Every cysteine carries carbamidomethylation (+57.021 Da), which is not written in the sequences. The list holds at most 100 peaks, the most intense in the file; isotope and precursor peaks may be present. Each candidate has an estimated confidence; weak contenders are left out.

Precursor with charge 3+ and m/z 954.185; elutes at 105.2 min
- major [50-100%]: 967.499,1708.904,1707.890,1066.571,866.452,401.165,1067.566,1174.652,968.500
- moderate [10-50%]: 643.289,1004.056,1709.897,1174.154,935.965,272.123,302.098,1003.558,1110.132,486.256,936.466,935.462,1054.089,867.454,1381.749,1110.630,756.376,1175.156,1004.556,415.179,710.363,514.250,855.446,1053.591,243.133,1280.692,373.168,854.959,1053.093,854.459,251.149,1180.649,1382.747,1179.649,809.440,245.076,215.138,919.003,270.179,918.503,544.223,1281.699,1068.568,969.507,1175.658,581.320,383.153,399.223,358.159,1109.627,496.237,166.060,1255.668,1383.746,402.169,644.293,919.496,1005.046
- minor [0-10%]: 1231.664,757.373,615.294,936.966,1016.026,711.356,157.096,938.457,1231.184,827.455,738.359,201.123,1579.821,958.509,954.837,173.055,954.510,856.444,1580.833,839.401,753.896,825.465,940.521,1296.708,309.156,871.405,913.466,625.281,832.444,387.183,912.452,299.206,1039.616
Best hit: VGDEIEIVGLRPTQSTVVTGVEMFRK, probability 90%
Modified residues: none; Chemical formula: C125H210N34O40S; Theoretical neutral mass: 2859.5164 Da; Matched intensity: 66%; Cleavages seen: 15 of 25; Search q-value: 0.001; Precursor neutral mass: 2859.533 Da; Stretches of unproven order: V1-G2, R11-V17, M23-K26
Identified fragments:
157.10: b2
173.06: GD internal
201.12: TV internal
215.14: EI-28 internal
243.13: EI internal
245.08: DE internal
270.18: IVG internal
272.12: b3
302.10: GDE internal
358.16: DEI internal
373.17: a4
383.15: b4-18
399.22: EIVG internal
401.17: b4
402.17: b4 iso1
415.18: GDEI internal
486.26: a5
496.24: b5-18
514.25: b5
581.32: y4
615.29: a6
625.28: b6-18
643.29: b6
644.29: b6 iso1
710.36: y5
738.36: b7-18
756.38: b7
809.44: y6
827.46: a8
855.45: b8
856.44: b8 iso1
866.45: y7
867.45: y7 iso1
912.45: b9
918.50: y16(2+)
919.00: y16(2+) iso1
967.50: y8
968.50: y8 iso1
969.51: y8 iso2
1003.56: y18(2+)
1004.06: y18(2+) iso1
1004.56: y18(2+) iso2
1053.09: y19(2+)
1053.59: y19(2+) iso1
1054.09: y19(2+) iso2
1066.57: y9
1067.57: y9 iso1
1068.57: y9 iso2
1109.63: y20(2+)
1110.13: y20(2+) iso1
1110.63: y20(2+) iso2
1174.15: y21(2+)
1174.65: y21(2+) iso1
1175.16: y21(2+) iso2
1175.66: y21(2+) iso3

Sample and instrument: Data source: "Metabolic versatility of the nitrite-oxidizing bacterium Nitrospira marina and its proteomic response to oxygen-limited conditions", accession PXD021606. Sample: Nitrospira marina Nb-295. The sample: strain: Nb-295; material: cells. Enzyme: trypsin. The experiment used Q Exactive as its mass spectrometer.